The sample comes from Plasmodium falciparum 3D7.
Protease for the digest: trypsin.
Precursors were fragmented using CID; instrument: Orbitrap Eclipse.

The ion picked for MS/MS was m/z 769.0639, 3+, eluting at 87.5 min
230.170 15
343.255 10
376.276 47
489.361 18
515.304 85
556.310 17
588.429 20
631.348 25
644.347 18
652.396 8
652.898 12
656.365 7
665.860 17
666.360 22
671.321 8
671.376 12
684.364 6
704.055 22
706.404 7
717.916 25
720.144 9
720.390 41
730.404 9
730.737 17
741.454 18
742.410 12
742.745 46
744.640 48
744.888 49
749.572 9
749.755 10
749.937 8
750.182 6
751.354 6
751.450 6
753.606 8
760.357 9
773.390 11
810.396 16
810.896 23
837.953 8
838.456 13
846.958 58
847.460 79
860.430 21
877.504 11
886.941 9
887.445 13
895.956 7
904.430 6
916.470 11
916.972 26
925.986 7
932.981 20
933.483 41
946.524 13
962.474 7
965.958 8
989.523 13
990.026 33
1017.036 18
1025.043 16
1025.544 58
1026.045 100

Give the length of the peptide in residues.
The peptide has 13 residues.

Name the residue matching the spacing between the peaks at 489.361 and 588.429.
A residue mass of 99.068, that of valine (V), matches the observed gap of 99.068.

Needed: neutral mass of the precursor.
Computed: 2304.170 Da. Method: (m/z − 1.00728) × 3.

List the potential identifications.
(tmt)-IGDEEMK(tmt)S(ph)C(cam)EVIK(tmt) - 99%

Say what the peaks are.
376.276: y1
489.361: y2
588.429: y3
877.504: y5
895.956: y10^2
343.255: b1
515.304: b3
644.347: b4
773.390: b5
904.430: b6
631.348: b7^2
946.524: y6-H3PO4
652.396: y7-H3PO4^2
717.916: y8-H3PO4^2
846.958: y10-H3PO4^2
886.941: y10-H2O^2
932.981: y12-H3PO4^2
665.860: b8-H3PO4^2
810.396: b10-H3PO4^2
916.470: b12-H3PO4^2
230.170: whole tag
652.898: y7-H3PO4^2 iso1
666.360: b8-H3PO4^2 iso1
810.896: b10-H3PO4^2 iso1
847.460: y10-H3PO4^2 iso1
887.445: y10-H2O^2 iso1
933.483: y12-H3PO4^2 iso1